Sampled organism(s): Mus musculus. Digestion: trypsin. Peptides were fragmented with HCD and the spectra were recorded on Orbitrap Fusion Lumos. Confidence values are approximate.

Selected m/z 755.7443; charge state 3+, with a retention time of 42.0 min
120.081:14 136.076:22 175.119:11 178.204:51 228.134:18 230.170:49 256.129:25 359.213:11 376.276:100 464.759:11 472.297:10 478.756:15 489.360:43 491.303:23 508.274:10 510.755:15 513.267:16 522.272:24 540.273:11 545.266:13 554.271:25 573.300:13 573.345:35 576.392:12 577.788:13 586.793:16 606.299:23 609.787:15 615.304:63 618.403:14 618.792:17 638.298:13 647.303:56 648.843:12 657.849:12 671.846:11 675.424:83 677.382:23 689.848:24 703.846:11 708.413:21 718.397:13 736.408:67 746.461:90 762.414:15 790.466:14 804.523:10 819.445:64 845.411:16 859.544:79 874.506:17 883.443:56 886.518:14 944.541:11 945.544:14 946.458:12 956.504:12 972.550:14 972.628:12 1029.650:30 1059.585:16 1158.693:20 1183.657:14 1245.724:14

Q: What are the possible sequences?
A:
  (tmt)-EITYM(ox)HSEGILAGELK(tmt) - 0.99

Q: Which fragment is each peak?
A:
376.28 → y1
489.36 → y2
618.40 → y3
675.42 → y4
746.46 → y5
859.54 → y6
972.63 → y7
1029.65 → y8
1158.69 → y9
1245.72 → y10
359.21 → b1
472.30 → b2
573.35 → b3
736.41 → b4
883.44 → b5
510.76 → b6++
554.27 → b7++
618.79 → b8++
647.30 → b9++
703.85 → b10++
718.40 → b4-H2O
819.45 → b5-CH4SO
956.50 → b6-CH4SO
545.27 → b7-H2O++
609.79 → b8-H2O++
638.30 → b9-H2O++
708.41 → a4
136.08 → imm(Y)
230.17 → whole tag

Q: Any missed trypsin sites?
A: No site was missed.

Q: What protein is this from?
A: Glutamine--fructose-6-phosphate aminotransferase [isomerizing] 1 (Gfpt1, P47856), residues 577 to 592; number of other genes with the same peptide: 1.

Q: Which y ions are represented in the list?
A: y1, y2, y3, y4, y5, y6, y7, y8, y9 and y10.

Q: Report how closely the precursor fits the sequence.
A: Calculated m/z 755.7449 implies an error of -0.8 ppm.